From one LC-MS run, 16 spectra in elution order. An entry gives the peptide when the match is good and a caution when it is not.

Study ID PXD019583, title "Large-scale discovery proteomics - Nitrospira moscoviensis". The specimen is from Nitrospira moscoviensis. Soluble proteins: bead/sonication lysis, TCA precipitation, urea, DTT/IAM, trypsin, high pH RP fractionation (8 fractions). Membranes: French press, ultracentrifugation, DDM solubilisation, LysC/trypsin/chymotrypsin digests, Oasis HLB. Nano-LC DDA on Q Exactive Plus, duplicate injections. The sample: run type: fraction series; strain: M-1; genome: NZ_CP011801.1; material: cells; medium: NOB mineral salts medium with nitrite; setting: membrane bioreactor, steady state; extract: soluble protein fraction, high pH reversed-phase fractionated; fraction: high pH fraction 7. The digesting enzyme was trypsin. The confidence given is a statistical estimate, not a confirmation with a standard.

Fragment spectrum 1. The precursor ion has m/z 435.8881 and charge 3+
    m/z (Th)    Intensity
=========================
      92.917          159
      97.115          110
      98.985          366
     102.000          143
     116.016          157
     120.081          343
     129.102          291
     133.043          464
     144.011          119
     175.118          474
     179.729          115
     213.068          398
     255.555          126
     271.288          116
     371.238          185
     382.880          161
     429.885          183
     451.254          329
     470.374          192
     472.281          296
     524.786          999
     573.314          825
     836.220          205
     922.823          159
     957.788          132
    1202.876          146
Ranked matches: not identified
Precursor neutral mass: 1304.642 Da

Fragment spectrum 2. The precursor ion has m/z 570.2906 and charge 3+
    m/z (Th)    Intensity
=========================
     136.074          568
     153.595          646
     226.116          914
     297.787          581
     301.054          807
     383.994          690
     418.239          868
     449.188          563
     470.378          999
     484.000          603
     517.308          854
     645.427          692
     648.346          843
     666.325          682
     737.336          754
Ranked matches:
- M[Oxidation]NPHQLPQVMVATAR (prob. 90%)
Elemental formula: C72H121N23O21S2 | Bonds covered: 4 of 14 | Precursor neutral mass: 1707.850 Da
Peak assignments:
m/z 418.239: y4
m/z 517.308: y5
m/z 648.346: y6
m/z 737.336: b6

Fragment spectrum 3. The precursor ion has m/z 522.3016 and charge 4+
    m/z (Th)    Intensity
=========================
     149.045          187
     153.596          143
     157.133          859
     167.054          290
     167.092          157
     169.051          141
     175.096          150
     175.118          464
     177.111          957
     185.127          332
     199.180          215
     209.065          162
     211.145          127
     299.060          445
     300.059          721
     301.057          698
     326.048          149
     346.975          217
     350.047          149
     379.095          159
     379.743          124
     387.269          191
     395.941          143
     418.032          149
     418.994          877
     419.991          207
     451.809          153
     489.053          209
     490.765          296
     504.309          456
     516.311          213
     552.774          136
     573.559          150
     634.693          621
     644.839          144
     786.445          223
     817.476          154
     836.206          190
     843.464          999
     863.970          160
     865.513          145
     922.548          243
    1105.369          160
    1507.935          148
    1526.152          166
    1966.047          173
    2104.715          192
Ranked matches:
- ALASVRPLLQGHGGNVELVR (prob. 90%)
Elemental formula: C91H156N30O26 | Bonds covered: 7 of 19 | Precursor neutral mass: 2085.177 Da
Peak assignments:
m/z 157.133: a2
m/z 175.118: y1
m/z 185.127: b2
m/z 387.269: y3
m/z 490.765: y9++
m/z 516.311: y4
m/z 634.693: y18+++
m/z 786.445: y7
m/z 843.464: y8

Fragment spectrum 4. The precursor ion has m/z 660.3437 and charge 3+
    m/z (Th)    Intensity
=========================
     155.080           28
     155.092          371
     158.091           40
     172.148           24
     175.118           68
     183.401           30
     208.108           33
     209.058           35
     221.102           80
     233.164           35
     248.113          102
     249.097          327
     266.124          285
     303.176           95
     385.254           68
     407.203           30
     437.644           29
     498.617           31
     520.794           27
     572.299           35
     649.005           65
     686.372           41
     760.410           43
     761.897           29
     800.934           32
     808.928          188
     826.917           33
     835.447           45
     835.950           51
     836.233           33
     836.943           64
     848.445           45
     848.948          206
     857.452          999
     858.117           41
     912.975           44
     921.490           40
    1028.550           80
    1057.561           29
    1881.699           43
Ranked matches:
- HQPPFTSRPWVLTEAGR (prob. 90%)
Elemental formula: C90H135N27O24 | Bonds covered: 7 of 16 | Precursor neutral mass: 1978.009 Da
Peak assignments:
m/z 158.091: y1-NH3
m/z 175.118: y1
m/z 248.113: b2-H2O
m/z 249.097: b2-NH3
m/z 266.124: b2
m/z 303.176: y3
m/z 760.410: y13++
m/z 808.928: y14++
m/z 848.445: y15-H2O++
m/z 848.948: y15-NH3++
m/z 857.452: y15++
m/z 912.975: y16-NH3++
m/z 921.490: y16++
m/z 1028.550: y9

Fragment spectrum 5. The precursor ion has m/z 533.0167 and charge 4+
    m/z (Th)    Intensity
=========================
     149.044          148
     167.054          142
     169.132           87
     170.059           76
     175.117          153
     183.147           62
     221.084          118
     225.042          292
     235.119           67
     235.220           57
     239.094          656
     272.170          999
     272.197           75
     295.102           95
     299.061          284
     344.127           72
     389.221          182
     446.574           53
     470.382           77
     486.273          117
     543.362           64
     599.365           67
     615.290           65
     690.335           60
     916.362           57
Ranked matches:
- M[Oxidation]KLPIFLDNHSTTPMDPR (prob. 90%)
Elemental formula: C93H149N25O28S2 | Bonds covered: 6 of 17 | Precursor neutral mass: 2128.038 Da
Peak assignments:
m/z 175.117: y1
m/z 272.170: y2
m/z 344.127: int(PMD)
m/z 389.221: b3
m/z 486.273: b4
m/z 599.365: b5
m/z 615.290: y5

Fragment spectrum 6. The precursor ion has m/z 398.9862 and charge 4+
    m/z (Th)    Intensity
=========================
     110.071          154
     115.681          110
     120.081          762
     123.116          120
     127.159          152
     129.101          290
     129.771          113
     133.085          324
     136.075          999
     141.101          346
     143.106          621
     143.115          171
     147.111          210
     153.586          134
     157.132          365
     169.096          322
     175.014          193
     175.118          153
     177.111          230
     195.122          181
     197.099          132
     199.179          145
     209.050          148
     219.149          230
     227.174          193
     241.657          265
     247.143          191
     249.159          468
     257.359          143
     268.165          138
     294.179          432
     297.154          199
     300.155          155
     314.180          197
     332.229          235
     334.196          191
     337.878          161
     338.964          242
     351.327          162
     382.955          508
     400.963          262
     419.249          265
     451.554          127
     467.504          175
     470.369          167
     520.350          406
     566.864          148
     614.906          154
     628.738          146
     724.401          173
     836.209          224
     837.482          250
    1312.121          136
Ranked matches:
- KGQPVFVLGHLLER (prob. 90%)
Elemental formula: C74H121N21O18 | Bonds covered: 5 of 13 | Precursor neutral mass: 1591.916 Da
Peak assignments:
m/z 110.071: immonium H
m/z 120.081: immonium F
m/z 169.096: b2-NH3
m/z 175.118: y1
m/z 247.143: b5-NH3++
m/z 297.154: b3-NH3
m/z 314.180: b3
m/z 334.196: y5++
m/z 419.249: y7++
m/z 724.401: y6
m/z 837.482: y7

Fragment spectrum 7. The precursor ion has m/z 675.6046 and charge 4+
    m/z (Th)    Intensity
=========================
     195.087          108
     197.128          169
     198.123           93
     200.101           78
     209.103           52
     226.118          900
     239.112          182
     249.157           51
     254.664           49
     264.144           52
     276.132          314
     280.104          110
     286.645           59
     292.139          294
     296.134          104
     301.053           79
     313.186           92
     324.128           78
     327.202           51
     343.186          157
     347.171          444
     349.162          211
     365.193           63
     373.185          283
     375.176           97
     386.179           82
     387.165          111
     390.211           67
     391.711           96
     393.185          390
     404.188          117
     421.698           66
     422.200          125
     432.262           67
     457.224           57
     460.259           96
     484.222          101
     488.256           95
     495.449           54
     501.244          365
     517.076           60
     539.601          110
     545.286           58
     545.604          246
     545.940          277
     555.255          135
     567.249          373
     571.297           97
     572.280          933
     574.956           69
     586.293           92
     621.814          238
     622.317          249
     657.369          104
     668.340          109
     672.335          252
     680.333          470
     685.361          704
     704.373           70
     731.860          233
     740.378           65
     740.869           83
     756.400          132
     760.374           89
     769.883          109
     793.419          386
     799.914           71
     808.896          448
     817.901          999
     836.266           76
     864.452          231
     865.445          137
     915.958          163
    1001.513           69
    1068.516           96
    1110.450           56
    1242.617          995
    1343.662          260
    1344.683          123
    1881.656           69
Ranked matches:
- LAPQFQAIPVPGHTPGSHALLYNDR (prob. 99%)
Elemental formula: C123H187N35O34 | Bonds covered: 13 of 24 | Precursor neutral mass: 2698.389 Da
Peak assignments:
m/z 195.087: int(GH)
m/z 197.128: int(PV)
m/z 198.123: int(PQ-CO)
m/z 200.101: int(QA)
m/z 209.103: int(HA)
m/z 226.118: int(PQ)
m/z 239.112: int(HT)
m/z 276.132: int(QF)
m/z 292.139: int(PGH)
m/z 296.134: int(GHT)
m/z 313.186: int(QAI)
m/z 347.171: int(FQA)
m/z 373.185: int(PQF)
m/z 386.179: y3-H2O
m/z 393.185: int(PGHT)
m/z 404.188: y3
m/z 488.256: int(PVPGH)
m/z 501.244: int(PQFQ)
m/z 545.604: y15+++
m/z 545.940: y15+++ 13C
m/z 567.249: y4
m/z 572.280: int(PQFQA)
m/z 621.814: y11++
m/z 622.317: y11++ 13C
m/z 657.369: a6
m/z 668.340: b6-NH3
m/z 672.335: y12++
m/z 680.333: y5
m/z 685.361: b6
m/z 731.860: y13-H2O++
m/z 740.869: y13++
m/z 756.400: b7
m/z 760.374: y14-H2O++
m/z 793.419: y6
m/z 808.896: y15-H2O++
m/z 817.901: y15++
m/z 864.452: y7
m/z 915.958: y17++
m/z 1001.513: y8
m/z 1242.617: y11
m/z 1343.662: y12

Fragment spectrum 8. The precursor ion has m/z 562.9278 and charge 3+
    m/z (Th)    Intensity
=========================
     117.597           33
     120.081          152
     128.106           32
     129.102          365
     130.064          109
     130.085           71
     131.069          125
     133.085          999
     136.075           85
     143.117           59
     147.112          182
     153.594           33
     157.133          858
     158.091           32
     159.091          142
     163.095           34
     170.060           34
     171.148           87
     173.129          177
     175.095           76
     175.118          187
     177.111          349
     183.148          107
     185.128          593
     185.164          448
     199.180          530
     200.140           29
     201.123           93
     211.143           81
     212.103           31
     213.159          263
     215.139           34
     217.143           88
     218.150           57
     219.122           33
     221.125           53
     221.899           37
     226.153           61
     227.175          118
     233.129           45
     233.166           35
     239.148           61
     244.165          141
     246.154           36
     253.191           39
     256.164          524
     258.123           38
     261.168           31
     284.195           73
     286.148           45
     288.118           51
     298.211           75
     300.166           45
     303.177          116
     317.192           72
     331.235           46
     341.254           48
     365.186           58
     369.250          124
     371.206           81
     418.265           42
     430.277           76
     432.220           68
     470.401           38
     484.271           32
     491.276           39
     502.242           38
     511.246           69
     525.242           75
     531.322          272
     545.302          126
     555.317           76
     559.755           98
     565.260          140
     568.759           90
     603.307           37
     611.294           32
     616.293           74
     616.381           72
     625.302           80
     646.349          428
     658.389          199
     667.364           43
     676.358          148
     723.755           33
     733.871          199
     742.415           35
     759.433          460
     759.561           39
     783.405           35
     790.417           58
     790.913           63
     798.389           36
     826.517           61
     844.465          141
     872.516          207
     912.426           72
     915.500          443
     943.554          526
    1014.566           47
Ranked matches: no peptide assigned
Precursor neutral mass: 1685.762 Da

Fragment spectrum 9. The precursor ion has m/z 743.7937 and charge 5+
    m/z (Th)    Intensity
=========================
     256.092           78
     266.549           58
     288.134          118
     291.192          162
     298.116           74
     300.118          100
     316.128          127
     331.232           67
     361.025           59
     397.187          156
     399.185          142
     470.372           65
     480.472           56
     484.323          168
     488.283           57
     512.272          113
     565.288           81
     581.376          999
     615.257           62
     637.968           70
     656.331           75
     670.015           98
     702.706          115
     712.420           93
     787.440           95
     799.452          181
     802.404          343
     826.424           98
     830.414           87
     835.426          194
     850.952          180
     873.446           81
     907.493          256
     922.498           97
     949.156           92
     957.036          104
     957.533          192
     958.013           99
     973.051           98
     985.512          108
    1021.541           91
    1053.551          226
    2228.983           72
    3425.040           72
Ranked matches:
- KRPPMAM[Oxidation]VNSDKGITNLHVPSDVIIDASMPPVIR (prob. 50%)
- KRPPM[Oxidation]AMVNSDKGITNLHVPSDVIIDASMPPVIR (prob. 40%)
Positional isomers that this scan does not fully resolve.
Precursor neutral mass: 3713.932 Da
Peak assignments for the first candidate:
m/z 291.192: y5++
m/z 300.118: int(PSD)
m/z 397.187: int(PPMA)
m/z 399.185: int(VPSD)
m/z 484.323: y4
m/z 512.272: b9-H2O++
m/z 581.376: y5
m/z 702.706: b19+++
m/z 712.420: y6
m/z 799.452: y7
m/z 802.404: b22+++
m/z 835.426: b23+++
m/z 949.156: b26+++
m/z 985.512: y9
m/z 1053.551: b19++

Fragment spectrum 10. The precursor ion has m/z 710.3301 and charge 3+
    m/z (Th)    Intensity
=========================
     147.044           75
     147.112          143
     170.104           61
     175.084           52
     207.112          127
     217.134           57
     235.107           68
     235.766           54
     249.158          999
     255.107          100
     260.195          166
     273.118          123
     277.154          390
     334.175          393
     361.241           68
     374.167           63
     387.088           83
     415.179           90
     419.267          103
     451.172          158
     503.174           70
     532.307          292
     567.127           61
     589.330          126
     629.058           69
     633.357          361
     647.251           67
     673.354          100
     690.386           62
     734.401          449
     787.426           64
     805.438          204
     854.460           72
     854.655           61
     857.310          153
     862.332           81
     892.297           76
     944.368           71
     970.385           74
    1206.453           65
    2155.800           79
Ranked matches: none found
Precursor neutral mass: 2127.968 Da

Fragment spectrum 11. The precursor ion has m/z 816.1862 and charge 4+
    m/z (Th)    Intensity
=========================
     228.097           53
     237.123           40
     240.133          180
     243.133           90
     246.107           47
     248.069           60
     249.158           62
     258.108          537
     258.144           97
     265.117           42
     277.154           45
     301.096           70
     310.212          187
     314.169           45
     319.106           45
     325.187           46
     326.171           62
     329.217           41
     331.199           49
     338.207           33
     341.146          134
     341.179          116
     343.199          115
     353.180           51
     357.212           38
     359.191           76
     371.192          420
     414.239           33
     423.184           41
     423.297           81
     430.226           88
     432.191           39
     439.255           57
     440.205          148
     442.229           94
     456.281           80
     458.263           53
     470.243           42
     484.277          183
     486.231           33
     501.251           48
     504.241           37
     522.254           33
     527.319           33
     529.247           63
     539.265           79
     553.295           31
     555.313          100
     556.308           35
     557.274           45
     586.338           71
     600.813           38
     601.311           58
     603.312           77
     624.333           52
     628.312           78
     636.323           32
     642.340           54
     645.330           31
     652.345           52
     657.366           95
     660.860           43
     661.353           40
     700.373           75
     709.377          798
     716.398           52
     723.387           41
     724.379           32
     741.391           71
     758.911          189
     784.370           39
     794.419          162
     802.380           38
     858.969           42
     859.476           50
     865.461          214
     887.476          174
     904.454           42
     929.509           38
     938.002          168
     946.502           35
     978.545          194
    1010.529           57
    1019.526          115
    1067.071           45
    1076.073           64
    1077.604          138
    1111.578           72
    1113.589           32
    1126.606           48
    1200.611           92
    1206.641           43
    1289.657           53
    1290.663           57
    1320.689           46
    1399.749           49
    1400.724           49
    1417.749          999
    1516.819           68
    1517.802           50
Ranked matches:
- GAELIASC[Carbamidomethyl]PIVLYTGSLVPNEVIAHARPDAK (prob. 99%)
Elemental formula: C145H237N39O44S | Bonds covered: 22 of 30 | Precursor neutral mass: 3260.716 Da
Peak assignments:
m/z 228.097: int(TGS-H2O)
m/z 237.123: int(YT-CO)
m/z 240.133: int(GSL-H2O)
m/z 243.133: int(EL)
m/z 246.107: int(TGS)
m/z 248.069: int(SC[Carbamidomethyl])
m/z 249.158: int(LY-CO)
m/z 258.108: b3
m/z 258.144: int(GSL)
m/z 265.117: int(YT)
m/z 277.154: int(LY)
m/z 301.096: int(ASC[Carbamidomethyl]-H2O)
m/z 310.212: int(PIV)
m/z 314.169: int(AEL)
m/z 319.106: int(ASC[Carbamidomethyl])
m/z 341.146: int(PNE)
m/z 353.180: b4-H2O
m/z 357.212: int(GSLV)
m/z 359.191: int(TGSL)
m/z 371.192: b4
m/z 423.297: int(PIVL)
m/z 430.226: y4
m/z 432.191: int(IASC[Carbamidomethyl])
m/z 456.281: a5
m/z 470.243: int(C[Carbamidomethyl]PIV)
m/z 484.277: b5
m/z 527.319: a6
m/z 553.295: int(PNEVI)
m/z 555.313: b6
m/z 586.338: y5
m/z 624.333: b7-H2O
m/z 642.340: b7
m/z 652.345: y12-NH3++
m/z 657.366: y6
m/z 660.860: y12++
m/z 700.373: y13-H2O++
m/z 709.377: y13++
m/z 758.911: y14++
m/z 784.370: b8-H2O
m/z 794.419: y7
m/z 802.380: b8
m/z 858.969: y16++
m/z 859.476: y16++ 13C
m/z 865.461: y8
m/z 887.476: y17++
m/z 929.509: y18-NH3++
m/z 938.002: y18++
m/z 978.545: y9
m/z 1010.529: y19-H2O++
m/z 1019.526: y19++
m/z 1067.071: y20-H2O++
m/z 1076.073: y20++
m/z 1077.604: y10
m/z 1111.578: b11
m/z 1206.641: y11
m/z 1320.689: y12
m/z 1399.749: y13-H2O
m/z 1400.724: y13-NH3
m/z 1417.749: y13
m/z 1516.819: y14

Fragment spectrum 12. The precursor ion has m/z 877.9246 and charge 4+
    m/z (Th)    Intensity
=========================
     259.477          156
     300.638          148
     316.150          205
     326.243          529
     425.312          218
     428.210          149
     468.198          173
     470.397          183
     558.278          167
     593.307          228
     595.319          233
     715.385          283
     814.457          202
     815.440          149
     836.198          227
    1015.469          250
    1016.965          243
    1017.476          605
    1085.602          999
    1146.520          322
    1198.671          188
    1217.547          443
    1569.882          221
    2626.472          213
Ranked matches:
- VLLVVNTASFC[Carbamidomethyl]GNTPQYADLQAMYEQYKER (prob. 60%)
Precursor neutral mass: 3507.669 Da
Peak assignments:
m/z 326.243: b3
m/z 425.312: b4
m/z 428.210: int(ADLQ)
m/z 595.319: y4
m/z 1015.469: y7
m/z 1016.965: y16++
m/z 1146.520: y8
m/z 1217.547: y9

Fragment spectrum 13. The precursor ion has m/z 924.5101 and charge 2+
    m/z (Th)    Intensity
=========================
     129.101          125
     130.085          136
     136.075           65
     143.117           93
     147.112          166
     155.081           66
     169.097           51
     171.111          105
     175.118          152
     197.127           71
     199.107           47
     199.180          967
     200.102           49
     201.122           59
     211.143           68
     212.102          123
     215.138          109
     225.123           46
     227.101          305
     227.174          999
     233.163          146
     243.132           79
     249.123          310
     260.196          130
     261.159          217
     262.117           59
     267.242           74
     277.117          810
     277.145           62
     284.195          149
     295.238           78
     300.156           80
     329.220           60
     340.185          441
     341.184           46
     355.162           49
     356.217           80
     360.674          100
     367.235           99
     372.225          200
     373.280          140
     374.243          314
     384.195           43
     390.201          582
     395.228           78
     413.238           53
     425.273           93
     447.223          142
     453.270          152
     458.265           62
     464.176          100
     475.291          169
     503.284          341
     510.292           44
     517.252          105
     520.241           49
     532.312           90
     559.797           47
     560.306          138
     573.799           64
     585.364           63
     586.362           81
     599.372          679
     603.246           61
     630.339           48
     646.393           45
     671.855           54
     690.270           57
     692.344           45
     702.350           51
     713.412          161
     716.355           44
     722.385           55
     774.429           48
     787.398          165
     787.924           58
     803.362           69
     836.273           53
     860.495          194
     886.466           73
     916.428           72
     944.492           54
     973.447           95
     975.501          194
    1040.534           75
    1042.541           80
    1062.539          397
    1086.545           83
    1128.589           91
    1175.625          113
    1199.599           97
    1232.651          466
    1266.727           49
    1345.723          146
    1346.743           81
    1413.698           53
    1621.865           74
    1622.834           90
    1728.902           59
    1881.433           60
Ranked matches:
- IIFELGLSDFNPELIK (prob. 99%)
Elemental formula: C88H138N18O25 | Bonds covered: 13 of 15 | Precursor neutral mass: 1847.006 Da
Peak assignments:
m/z 129.101: y1-H2O
m/z 130.085: y1-NH3
m/z 147.112: y1
m/z 199.180: a2
m/z 227.174: b2
m/z 260.196: y2
m/z 284.195: int(LGL)
m/z 300.156: int(ELG)
m/z 340.185: int(PEL)
m/z 356.217: int(ELI)
m/z 373.280: y3
m/z 374.243: b3
m/z 390.201: int(IFE)
m/z 413.238: int(ELGL)
m/z 447.223: int(FELG)
m/z 453.270: int(PELI)
m/z 464.176: int(SDFN)
m/z 475.291: a4
m/z 503.284: b4
m/z 599.372: y5
m/z 713.412: y6
m/z 860.495: y7
m/z 975.501: y8
m/z 1062.539: y9
m/z 1175.625: y10
m/z 1232.651: y11
m/z 1345.723: y12
m/z 1621.865: y14

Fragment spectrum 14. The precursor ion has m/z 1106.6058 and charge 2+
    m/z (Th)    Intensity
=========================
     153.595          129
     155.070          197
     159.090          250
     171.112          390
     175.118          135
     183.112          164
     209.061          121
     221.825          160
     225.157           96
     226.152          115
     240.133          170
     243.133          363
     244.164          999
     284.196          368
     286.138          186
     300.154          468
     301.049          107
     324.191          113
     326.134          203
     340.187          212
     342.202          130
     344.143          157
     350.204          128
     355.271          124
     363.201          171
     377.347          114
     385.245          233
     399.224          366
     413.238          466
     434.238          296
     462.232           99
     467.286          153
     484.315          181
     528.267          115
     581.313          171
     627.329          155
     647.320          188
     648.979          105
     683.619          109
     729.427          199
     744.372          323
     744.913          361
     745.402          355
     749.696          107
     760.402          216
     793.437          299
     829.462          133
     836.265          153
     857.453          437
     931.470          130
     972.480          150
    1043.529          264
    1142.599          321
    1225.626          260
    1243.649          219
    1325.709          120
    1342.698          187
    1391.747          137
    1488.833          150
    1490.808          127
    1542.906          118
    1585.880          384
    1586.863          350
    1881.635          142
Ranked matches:
- LGLEVDPPPAAFYIWVTVPK (prob. 90%)
Elemental formula: C109H162N22O27 | Bonds covered: 7 of 19 | Precursor neutral mass: 2211.197 Da
Peak assignments:
m/z 159.090: immonium W
m/z 171.112: b2
m/z 226.152: y2-H2O
m/z 240.133: int(PAA)
m/z 244.164: y2
m/z 284.196: b3
m/z 300.154: int(GLE)
m/z 324.191: int(LEV-H2O)
m/z 326.134: int(EVD-H2O)
m/z 342.202: int(LEV)
m/z 344.143: int(EVD)
m/z 363.201: int(PPPA)
m/z 385.245: a4
m/z 399.224: int(GLEV)
m/z 413.238: b4
m/z 434.238: int(PPPAA)
m/z 627.329: b6
m/z 647.320: int(PPAAFY)
m/z 729.427: y6
m/z 744.913: y13++
m/z 793.437: y14++
m/z 1488.833: y13
m/z 1585.880: y14

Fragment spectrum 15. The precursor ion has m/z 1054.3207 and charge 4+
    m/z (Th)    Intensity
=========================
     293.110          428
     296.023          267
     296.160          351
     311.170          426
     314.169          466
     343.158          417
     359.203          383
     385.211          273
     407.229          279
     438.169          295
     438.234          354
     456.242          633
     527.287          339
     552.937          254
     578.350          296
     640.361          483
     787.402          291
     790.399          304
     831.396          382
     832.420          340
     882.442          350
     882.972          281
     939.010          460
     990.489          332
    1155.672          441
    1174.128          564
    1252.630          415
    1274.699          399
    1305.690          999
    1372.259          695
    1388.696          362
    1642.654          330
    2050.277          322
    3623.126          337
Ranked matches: no confident match
Precursor neutral mass: 4213.254 Da

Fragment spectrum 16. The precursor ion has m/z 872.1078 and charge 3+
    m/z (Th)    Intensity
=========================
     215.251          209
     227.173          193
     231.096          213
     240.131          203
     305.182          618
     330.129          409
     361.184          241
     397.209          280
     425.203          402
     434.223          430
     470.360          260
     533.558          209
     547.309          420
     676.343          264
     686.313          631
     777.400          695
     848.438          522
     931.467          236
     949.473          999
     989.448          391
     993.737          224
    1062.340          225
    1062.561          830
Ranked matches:
- EEALNFVADYLSSLITATEIESAK (prob. 90%)
Elemental formula: C116H184N26O42 | Bonds covered: 10 of 23 | Precursor neutral mass: 2613.302 Da
Peak assignments:
m/z 227.173: int(LI)
m/z 231.096: a2
m/z 305.182: y3
m/z 330.129: b3
m/z 361.184: int(NFV)
m/z 425.203: b4-H2O
m/z 434.223: y4
m/z 547.309: y5
m/z 676.343: y6
m/z 686.313: b6-H2O
m/z 777.400: y7
m/z 848.438: y8
m/z 931.467: y9-H2O
m/z 949.473: y9
m/z 989.448: b9
m/z 1062.561: y10